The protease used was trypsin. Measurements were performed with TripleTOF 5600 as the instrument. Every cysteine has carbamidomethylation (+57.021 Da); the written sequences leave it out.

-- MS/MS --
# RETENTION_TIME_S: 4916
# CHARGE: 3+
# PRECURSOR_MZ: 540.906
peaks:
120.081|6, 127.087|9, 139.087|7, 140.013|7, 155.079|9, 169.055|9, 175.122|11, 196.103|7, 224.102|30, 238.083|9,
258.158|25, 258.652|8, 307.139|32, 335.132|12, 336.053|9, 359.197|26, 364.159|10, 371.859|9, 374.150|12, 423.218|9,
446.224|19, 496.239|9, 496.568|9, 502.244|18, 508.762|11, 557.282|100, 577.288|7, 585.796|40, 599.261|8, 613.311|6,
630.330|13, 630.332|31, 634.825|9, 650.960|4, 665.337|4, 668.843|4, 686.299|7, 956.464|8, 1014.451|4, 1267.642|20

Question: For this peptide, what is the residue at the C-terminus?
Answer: Arginine (R)

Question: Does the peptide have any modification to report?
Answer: Reportable modification: yes; phosphorylation on S3.

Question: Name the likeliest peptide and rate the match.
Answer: EGS(ph)PGPGTLDDRPSR (0.99)

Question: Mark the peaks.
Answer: 175.122 = y1, 258.158 = y4++, 336.053 = b3-H2O, 359.197 = y3, 423.218 = y12+++, 508.762 = y9++, 557.282 = y10++, 577.288 = y11-NH3++, 585.796 = y11++, 613.311 = y5-NH3, 630.332 = y5, 668.843 = y13-H3PO4++, 1267.642 = y12